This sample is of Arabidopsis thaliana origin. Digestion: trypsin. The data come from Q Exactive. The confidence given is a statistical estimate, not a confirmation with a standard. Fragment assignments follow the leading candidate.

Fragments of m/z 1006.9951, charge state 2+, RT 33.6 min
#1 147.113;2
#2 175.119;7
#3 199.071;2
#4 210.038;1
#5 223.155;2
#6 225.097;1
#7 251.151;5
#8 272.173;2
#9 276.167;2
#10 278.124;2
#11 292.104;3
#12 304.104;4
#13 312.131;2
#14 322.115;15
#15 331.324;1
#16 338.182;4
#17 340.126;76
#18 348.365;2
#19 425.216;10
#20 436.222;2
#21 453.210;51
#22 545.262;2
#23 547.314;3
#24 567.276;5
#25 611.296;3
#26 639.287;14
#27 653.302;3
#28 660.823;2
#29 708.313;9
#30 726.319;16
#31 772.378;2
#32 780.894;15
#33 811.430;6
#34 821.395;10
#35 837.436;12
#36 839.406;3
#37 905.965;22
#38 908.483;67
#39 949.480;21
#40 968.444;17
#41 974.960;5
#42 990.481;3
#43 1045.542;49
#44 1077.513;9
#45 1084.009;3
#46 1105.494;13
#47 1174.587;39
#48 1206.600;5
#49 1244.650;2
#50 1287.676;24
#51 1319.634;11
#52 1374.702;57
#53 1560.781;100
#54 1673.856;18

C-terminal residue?
The residue is arginine (R).

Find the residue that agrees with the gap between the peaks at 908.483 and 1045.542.
It works out to 137.059, which fits histidine (H) (residue mass 137.059).

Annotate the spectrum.
175.12 is y1 +R, 276.17 is y2 +T, 547.31 is y5 +SAL, 811.43 is y7 +TY, 908.48 is y8 +P, 1045.54 is y9 +H, 1174.59 is y10 +E, 1287.68 is y11 +I, 1374.70 is y12 +S, 1560.78 is y13 +W, 780.89 is y13++, 1673.86 is y14 +I, 837.44 is y14++, 905.97 is y15++ +H, 949.48 is y16++ +S, 340.13 is b3 +DSH, 453.21 is b4 +I, 639.29 is b5 +W, 726.32 is b6 +S, 839.41 is b7 +I, 968.44 is b8 +E, 772.38 is y13-NH3++, 322.12 is b3-H2O, 708.31 is b6-H2O, 821.40 is b7-H2O, 312.13 is a3, 425.22 is a4, 611.30 is a5, 223.16 is internal-HI-CO, 225.10 is internal-SH, 251.15 is internal-HI, 338.18 is internal-SHI

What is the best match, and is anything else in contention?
{"DSHIWSIEHPTYSALTR": "99%"}

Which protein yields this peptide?
Transducin/WD40 repeat-like superfamily protein (TWD40-2, F4KIH8), residues 334 to 350; the same sequence is also encoded elsewhere (other genes: 6).